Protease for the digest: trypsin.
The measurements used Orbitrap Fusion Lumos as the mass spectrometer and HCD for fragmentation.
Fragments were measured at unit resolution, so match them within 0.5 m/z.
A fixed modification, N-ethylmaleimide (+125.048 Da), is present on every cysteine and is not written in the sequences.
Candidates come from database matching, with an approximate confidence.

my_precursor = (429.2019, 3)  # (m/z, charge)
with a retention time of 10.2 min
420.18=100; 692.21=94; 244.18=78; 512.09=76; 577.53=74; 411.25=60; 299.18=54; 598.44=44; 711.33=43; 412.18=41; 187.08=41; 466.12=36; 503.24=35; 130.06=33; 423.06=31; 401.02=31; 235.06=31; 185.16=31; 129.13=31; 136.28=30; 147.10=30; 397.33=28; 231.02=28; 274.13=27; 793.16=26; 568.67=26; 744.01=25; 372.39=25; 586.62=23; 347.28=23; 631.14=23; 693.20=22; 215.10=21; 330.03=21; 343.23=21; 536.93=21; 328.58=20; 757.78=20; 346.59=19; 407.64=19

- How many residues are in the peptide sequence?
  Residues: 10.

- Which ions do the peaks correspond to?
  147.10 [y1 +K]; 466.12 [y3 +YR]; 692.21 [y5 +PE]; 793.16 [y6 +T]; 397.33 [y6^2]; 512.09 [y8^2 +TE]; 577.53 [y9^2 +M]; 568.67 [y9-H2O^2]; 235.06 [a2]; 346.59 [y5^2 or b6^2]; 423.06 [prec-H2O^3]; 693.20 [y5 13C]

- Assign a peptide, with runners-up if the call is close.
    MMTETPEYRK [99%]

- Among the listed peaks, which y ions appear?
  y1, y3, y5, y6, y8 and y9.

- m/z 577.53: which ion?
  Ion: y9^2. m/z: 577.53. Corresponds to the last 9 residues (MTETPEYRK), charge 2+.

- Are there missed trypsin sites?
  1 found, after R9.